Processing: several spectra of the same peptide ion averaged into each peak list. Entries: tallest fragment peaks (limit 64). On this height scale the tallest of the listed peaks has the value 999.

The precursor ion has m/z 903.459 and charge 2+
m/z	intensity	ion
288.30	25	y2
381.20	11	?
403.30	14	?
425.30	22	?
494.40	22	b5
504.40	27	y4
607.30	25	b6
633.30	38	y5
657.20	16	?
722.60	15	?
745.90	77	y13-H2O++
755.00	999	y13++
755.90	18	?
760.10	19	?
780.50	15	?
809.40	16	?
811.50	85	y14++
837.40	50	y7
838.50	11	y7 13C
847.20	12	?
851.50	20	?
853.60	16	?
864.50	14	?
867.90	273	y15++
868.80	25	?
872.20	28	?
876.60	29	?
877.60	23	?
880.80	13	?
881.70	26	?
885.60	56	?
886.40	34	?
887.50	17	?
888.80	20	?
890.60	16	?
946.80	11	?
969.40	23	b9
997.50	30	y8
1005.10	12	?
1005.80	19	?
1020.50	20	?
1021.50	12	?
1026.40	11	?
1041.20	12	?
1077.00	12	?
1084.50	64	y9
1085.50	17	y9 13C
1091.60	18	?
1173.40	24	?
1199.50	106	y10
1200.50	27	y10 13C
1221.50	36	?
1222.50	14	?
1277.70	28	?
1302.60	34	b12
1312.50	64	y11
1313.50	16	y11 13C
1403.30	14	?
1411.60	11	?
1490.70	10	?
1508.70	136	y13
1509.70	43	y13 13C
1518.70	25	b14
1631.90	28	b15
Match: ALIPVIDSC[Carbamidomethyl]GFETDLR
Probability correct: 99%
Mods: carbamidomethylation on C9
Chemical formula: C79H128N20O26S
Theoretical neutral mass: 1804.9029 Da
Matched intensity: 75%
Bond coverage: 12 of 15
From protein: Pre-mRNA-splicing factor cwf10 (cwf10, O94316)
Residues whose order the peaks leave open: P4-V5, G10-F11, T13-D14

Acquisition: Organism of origin: Schizosaccharomyces pombe. Peptide fragmentation: CID. Fragments were measured at unit resolution, so match them within 0.5 m/z.